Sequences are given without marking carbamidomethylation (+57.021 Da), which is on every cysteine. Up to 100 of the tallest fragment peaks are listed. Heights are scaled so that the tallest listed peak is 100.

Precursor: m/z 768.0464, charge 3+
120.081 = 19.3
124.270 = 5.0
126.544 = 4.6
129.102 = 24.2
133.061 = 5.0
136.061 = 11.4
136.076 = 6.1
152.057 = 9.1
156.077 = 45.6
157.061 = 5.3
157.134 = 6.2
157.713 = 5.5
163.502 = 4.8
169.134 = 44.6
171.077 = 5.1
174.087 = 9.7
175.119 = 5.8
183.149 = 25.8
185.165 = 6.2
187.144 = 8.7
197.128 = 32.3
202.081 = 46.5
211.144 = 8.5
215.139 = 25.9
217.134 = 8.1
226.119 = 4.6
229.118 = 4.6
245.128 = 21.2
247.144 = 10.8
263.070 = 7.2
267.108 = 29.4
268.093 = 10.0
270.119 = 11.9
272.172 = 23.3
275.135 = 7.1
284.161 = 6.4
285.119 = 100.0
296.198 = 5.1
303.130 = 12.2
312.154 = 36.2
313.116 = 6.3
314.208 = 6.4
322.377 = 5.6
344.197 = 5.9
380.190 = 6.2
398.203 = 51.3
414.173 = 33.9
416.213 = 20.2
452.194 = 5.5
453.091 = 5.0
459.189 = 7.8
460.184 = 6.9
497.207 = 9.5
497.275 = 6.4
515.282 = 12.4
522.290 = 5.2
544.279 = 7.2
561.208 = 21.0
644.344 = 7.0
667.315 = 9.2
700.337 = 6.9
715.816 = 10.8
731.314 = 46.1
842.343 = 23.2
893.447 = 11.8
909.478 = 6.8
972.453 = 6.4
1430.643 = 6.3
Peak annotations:
156.077,y1
270.119,y2
414.173,y4
561.208,y5
731.314,y7
972.453,y9
1430.643,y13
202.081,b2
303.130,b3
416.213,b4
515.282,b5
497.207,y5-CH4SO
667.315,y7-CH4SO
842.343,y8-NH3
285.119,b3-H2O
398.203,b4-H2O
497.275,b5-H2O
644.344,b6-H2O
174.087,a2
275.135,a3
169.134,int(PV-CO)
183.149,int(PL-CO)
187.144,int(TI-CO)
197.128,int(PV)
211.144,int(PL)
215.139,int(TI)
217.134,int(FP-CO)
245.128,int(FP)
247.144,int(VF)
263.070,int(DM[Oxidation])
296.198,int(TIV-H2O)
312.154,int(PVD)
314.208,int(TIV)
344.197,int(VFP)
459.189,int(PVDM[Oxidation])
522.290,int(PLPVD)
700.337,int(PVDM[Oxidation]LQ)
120.081,immonium F
Leading candidate: NSTIVFPLPVDM[Oxidation]LQGIM[Oxidation]GSNH
Estimated probability: 99%
Formula: C100H160N26O32S2 | Intensity explained: 75% | Cleavages seen: 11 of 20 | Protein match: Stomatin (Stom, P54116) | Position in protein: 264-284

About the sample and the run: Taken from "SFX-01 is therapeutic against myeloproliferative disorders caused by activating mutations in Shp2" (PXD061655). The specimen is from Mus musculus. The study tests whether the sulforaphane complex SFX-01 inhibits hyperactive Shp2 in a Ptpn11 D61G mouse model of Noonan syndrome. For phosphoproteomics, CD11b+ myeloid bone marrow cells from wild-type or Ptpn11 D61G heterozygous mice were treated with PBS or 10 µM SFX-01 for 2 h, and their phosphopeptides were profiled. Conditions of this sample: material: CD11b+ myeloid bone marrow cells; genotype: Ptpn11 D61G heterozygous; time: 2 h; medium: serum-free medium; extract: TiO2-enriched phosphopeptides. Proteolysis was carried out with trypsin. Data were collected on Q Exactive.